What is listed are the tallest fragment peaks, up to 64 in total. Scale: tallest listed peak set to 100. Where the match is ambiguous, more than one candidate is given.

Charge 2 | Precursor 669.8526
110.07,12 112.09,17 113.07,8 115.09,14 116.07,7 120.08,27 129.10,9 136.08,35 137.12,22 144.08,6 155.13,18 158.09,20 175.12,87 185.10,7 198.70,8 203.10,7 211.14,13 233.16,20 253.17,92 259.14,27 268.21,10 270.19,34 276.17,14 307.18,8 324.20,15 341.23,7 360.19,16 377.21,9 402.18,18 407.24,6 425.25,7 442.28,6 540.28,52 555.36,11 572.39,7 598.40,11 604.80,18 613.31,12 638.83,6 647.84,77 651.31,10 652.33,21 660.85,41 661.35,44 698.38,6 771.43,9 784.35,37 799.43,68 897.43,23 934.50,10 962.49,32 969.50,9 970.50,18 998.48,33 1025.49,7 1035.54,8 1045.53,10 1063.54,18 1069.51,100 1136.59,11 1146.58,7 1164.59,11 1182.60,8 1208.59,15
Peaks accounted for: 175.12: y1, 276.17: y2, 377.21: y3, 540.28: y4, 784.35: y6, 897.43: y7, 998.48: y8, 1069.51: y9, 613.31: y10²⁺, 270.19: b2, 341.23: b3, 442.28: b4, 555.36: b5, 799.43: b7, 962.49: b8, 1063.54: b9, 1164.59: b10, 158.09: y1-NH3, 259.14: y2-NH3, 360.19: y3-NH3, 651.31: y5-H2O, 1208.59: y10-NH3, 604.80: y10-NH3²⁺, 253.17: b2-NH3, 324.20: b3-NH3, 425.25: b4-NH3, 1045.53: b9-H2O, 1146.58: b10-H2O, 771.43: a7, 934.50: a8, 1035.54: a9, 1136.59: a10, 660.85: precursor-H2O²⁺, 661.35: precursor-NH3²⁺, 203.10: internal TT, 112.09: imm. R-NH3, 136.08: imm. Y
Putative IDs:
#1 LRATLDEYTTR (confidence 99%)
PTMs: none
Chemical formula: C57H95N17O20
Theoretical neutral mass: 1337.6939 Da
Precursor error: -2.4 ppm
Neutral mass: 1337.691 Da

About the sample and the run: Sample source (organism): Homo sapiens. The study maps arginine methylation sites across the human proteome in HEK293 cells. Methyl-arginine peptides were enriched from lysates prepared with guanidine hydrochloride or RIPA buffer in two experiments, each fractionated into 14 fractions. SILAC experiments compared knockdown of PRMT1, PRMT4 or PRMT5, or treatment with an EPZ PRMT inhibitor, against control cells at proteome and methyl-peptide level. The sample: strain: HEK293; material: cells; extract: total proteome; method: SILAC labelling; fraction: 02. For digestion, trypsin was used. Fragmented using HCD.